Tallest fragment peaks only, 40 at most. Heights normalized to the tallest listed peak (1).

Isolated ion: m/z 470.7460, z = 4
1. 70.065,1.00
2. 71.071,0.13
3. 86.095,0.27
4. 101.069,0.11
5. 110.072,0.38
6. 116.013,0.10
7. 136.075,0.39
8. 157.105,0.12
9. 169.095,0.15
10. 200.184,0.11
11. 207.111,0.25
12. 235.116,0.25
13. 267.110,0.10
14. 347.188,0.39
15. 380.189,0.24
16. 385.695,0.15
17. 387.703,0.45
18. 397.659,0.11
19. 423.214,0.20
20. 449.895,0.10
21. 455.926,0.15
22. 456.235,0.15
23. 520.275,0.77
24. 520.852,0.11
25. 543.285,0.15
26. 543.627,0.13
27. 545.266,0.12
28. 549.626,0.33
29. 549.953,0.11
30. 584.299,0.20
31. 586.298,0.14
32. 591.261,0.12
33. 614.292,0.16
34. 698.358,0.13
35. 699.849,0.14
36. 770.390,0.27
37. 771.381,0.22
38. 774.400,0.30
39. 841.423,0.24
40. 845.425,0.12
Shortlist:
1) AYLHEVGAPPAPHLHDR	very likely, 90%
Calculated monoisotopic mass: 1878.9489 Da
Precursor mass error: +3.2 ppm
Intensity explained: 63%
Backbone bonds with an ion: 7 of 16
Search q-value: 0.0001
Neutral mass: 1878.955 Da
Order not fixed by the main ion series: A1-H4, P12-R17
Fragment annotation: {"774.40": "y6", "387.70": "y6++", "845.43": "y7", "520.28": "y9++", "347.19": "y9+++", "584.30": "y11++", "698.36": "y13++", "614.29": "b5", "770.39": "b7", "385.70": "b7++", "841.42": "b8", "207.11": "a2", "586.30": "a5", "267.11": "internal HE", "70.07": "immonium P", "86.10": "immonium L/I", "110.07": "immonium H", "136.08": "immonium Y"}

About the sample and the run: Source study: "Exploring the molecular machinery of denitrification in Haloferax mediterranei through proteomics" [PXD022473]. The sample is from Haloferax mediterranei ATCC 33500. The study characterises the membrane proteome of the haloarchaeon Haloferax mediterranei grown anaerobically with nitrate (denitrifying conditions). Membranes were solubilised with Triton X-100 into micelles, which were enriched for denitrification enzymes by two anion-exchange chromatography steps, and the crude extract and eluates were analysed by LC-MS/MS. Experimental condition: strain: R-4 (ATCC 33500); material: membrane fraction (detergent micelles); genotype: wild type; treatment: anaerobic with 50 mM nitrate (denitrifying); time: 6 days anaerobic incubation; medium: 20% salt water with 0.5% yeast extract; extract: Triton X-100 solubilised membrane proteins; method: reversed-phase peptide LC, positive ESI QTOF, Auto MS/MS. Digestion was done with trypsin. Fragmented using CID.